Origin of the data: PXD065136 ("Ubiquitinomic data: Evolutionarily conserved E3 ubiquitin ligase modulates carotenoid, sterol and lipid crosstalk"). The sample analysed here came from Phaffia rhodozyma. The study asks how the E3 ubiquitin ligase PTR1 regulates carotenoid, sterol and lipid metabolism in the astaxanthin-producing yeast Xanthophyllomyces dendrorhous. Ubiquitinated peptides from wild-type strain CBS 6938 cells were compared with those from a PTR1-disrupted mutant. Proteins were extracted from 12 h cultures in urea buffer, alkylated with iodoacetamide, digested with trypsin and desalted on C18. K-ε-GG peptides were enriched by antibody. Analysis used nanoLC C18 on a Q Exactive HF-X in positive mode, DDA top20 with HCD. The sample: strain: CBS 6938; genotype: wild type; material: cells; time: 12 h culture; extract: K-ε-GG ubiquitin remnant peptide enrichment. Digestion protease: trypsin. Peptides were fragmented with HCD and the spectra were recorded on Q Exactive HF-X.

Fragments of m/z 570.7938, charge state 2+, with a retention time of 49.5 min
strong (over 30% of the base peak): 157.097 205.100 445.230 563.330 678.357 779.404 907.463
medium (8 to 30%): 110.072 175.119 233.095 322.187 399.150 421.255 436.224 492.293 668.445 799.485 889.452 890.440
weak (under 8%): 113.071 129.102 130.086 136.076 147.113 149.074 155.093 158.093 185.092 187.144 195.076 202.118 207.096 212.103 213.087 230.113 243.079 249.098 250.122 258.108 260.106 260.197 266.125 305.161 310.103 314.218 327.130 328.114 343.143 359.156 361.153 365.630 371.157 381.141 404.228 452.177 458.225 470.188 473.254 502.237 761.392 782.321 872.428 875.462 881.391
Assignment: HQAGWSDVLK
Estimated confidence: 90%
PTMs: none
Chemical formula: C51H77N15O15
Calculated monoisotopic mass: 1139.5724 Da
Error: +0.6 ppm
Share of listed intensity explained: 7%
From protein: Saccharopine dehydrogenase [NAD(+), L-lysine-forming] (A0A0F7SHI1)
Fragment assignments:
- 110.072: imm H
- 147.113: y1
- 266.125: b2
- 875.462: y8
- 129.102: y1-H2O
- 130.086: y1-NH3
- 782.321: b7
- 249.098: b2-NH3
- 881.391: b8
- 260.197: y2
Likely also present: TMQTDAAVFR [z=2] - y1 175.119, b2 233.095, y2 322.187, b3 361.153, y3 421.255, y4 492.293, y5 563.330, y6 678.357, y7 779.404, y8 907.463